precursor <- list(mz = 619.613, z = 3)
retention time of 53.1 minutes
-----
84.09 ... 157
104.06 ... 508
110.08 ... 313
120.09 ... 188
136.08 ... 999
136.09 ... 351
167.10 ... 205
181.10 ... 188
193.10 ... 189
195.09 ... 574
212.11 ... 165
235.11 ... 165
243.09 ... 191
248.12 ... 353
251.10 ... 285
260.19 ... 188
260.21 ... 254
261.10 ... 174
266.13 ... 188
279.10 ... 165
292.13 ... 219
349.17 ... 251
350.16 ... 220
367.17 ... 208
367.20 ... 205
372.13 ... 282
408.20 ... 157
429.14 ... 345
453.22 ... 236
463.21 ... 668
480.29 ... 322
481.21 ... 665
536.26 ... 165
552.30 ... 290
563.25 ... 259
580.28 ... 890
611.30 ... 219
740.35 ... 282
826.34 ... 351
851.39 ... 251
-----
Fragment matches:
m/z 167.10: a2
m/z 195.09: b2
m/z 248.12: b3-H2O
m/z 251.10: int. DY-CO
m/z 260.19: y2
m/z 266.13: b3
m/z 279.10: int. DY
m/z 349.17: b4-H2O
m/z 367.17: b4
m/z 453.22: a5
m/z 463.21: b5-H2O
m/z 480.29: y4
m/z 481.21: b5
m/z 563.25: b6-NH3
m/z 580.28: b6
m/z 611.30: y5
m/z 740.35: y6
m/z 826.34: b8
m/z 851.39: y7-NH3
Leading candidate: HGATNVMDYQEMGYLK (confidence 0.99)
PTMs: none | Formula: C80H121N21O26S2 | Theoretical neutral mass: 1855.8233 Da | Explained intensity: 53% | Backbone bonds with an ion: 10 of 15 | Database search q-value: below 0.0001 | Organism: Helicobacter pylori | Precursor neutral mass: 1855.817 Da | Residues whose order the peaks leave open: H1-G2, M7-D8, Y9-Q10, G13-Y14, L15-K16

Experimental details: Recorded for this sample: organism: Helicobacter pylori. Digestion of the proteins employed trypsin.